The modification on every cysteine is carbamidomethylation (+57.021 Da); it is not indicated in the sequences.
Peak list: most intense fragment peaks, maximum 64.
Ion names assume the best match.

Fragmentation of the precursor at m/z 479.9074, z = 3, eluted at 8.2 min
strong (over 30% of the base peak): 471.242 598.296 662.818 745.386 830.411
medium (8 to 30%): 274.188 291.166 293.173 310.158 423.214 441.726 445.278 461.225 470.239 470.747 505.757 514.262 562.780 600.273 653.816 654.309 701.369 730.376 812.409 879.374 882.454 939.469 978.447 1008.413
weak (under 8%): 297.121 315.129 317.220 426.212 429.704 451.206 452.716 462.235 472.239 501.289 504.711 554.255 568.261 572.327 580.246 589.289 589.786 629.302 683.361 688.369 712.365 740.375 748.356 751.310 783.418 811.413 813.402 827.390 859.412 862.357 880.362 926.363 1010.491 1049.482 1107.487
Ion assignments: 297.121 [internal-EAN-H2O], 315.129 [internal-EAN], 317.220 [y3], 441.726 [y9 2+], 445.278 [y4], 470.239 [y10 2+], 505.757 [y11 2+], 562.780 [y12 2+], 589.289 [y13-H2O 2+], 589.786 [y13-NH3 2+], 598.296 [y13 2+], 653.816 [y14-H2O 2+], 654.309 [y14-NH3 2+], 662.818 [y14 2+], 688.369 [y7], 745.386 [y8], 882.454 [y9], 939.469 [y10]
Best candidate: IEANAGHGGADQVAK (0.99)
Modified residues: none | Calculated monoisotopic mass: 1436.7008 Da | Intensity explained: 47% | Bonds covered: 10 of 14 | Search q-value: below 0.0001 | Precursor neutral mass: 1436.700 Da | Order not fixed by the main ion series: G9-D11, V13-K15

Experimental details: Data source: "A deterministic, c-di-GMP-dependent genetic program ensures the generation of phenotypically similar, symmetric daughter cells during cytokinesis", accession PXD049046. Source species: Myxococcus xanthus. Conditions of this sample: material: cells; treatment: biotin 100 µM and cephalexin 35 µg/ml; time: 4 h; medium: 1% CTT liquid medium; extract: streptavidin enrichment of biotinylated proteins, on-bead tryptic digest. Protease: trypsin. Instrument = Orbitrap Exploris 480; fragmentation = HCD.